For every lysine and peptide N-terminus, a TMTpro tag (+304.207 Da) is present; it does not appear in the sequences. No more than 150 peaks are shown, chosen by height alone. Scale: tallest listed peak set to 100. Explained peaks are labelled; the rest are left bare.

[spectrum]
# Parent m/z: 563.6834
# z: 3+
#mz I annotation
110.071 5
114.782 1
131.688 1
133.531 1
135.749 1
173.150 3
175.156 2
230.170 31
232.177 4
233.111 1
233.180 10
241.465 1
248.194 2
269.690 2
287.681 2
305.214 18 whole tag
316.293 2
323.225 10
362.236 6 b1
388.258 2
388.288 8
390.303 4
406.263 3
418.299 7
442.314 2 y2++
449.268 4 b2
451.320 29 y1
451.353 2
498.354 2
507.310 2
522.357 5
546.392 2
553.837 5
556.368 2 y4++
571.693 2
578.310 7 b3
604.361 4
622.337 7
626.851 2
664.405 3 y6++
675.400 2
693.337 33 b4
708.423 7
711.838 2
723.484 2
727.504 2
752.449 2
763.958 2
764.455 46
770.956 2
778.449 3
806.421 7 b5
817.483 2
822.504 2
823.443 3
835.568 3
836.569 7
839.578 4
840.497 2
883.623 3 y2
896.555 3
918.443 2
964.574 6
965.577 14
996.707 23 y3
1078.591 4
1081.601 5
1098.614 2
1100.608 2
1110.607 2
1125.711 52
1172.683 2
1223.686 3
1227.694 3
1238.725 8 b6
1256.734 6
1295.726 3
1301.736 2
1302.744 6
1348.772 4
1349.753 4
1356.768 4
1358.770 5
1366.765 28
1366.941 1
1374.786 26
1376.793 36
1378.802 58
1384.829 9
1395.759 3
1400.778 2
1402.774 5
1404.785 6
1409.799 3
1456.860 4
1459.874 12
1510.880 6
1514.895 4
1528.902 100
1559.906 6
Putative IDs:
#1 GSEDLKK | firm
Chemical formula: C56[13C]21H132N12[15N]6O22; Calculated mass: 1688.0290 Da; Mass error: -0.4 ppm; Matched intensity: 18%; Backbone bonds with an ion: 6 of 6; Species: Mus musculus; Stretches of unproven order: none

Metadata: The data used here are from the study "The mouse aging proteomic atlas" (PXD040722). Species of origin: Mus musculus. Experimental condition: strain: C57BL/6J; genotype: wild type; mixed in run: ages 6, 15, 24 and 30 months. Enzyme used for proteolysis: trypsin. Source instrument: Orbitrap Fusion Lumos.